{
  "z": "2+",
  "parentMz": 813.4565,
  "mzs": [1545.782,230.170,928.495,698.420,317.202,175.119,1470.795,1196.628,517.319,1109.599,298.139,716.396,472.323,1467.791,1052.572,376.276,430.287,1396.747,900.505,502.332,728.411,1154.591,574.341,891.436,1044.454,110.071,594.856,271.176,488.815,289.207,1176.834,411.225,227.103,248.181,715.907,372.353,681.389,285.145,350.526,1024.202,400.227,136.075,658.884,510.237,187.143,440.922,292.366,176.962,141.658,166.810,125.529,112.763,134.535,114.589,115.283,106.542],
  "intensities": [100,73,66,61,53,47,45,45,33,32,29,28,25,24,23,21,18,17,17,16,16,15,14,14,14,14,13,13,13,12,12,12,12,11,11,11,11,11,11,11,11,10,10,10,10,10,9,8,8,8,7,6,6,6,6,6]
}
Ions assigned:
175.12	y1
472.32	y4
698.42	y6
1052.57	y10
1109.60	y11
1196.63	y12
317.20	b1
430.29	b2
517.32	b3
574.34	b4
728.41	b6
928.50	b8
1154.59	b10
271.18	y2-NH3
681.39	y6-NH3
289.21	a1
900.51	a8
227.10	internal EP
298.14	internal AEP
411.23	internal PEAI
230.17	whole tag
Best hit: [TMT6plex]-SLSGPGAEPEAILR
Match confidence: 99%
Mods: a TMT 6/10/11-plex tag on the N-terminus; Formula: C68[13C]4H121N18[15N]O23; Calculated monoisotopic mass: 1624.8987 Da; Precursor mass error: -0.2 ppm; Matched intensity: 54%; Cleavages seen: 8 of 13; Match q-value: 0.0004; Precursor neutral mass: 1624.898 Da

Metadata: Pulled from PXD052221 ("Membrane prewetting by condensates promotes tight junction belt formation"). Sample origin: Canis lupus familiaris. Conditions of this sample: strain: MDCK-II. The protease here was trypsin. The experiment used Orbitrap Fusion Lumos as its mass spectrometer.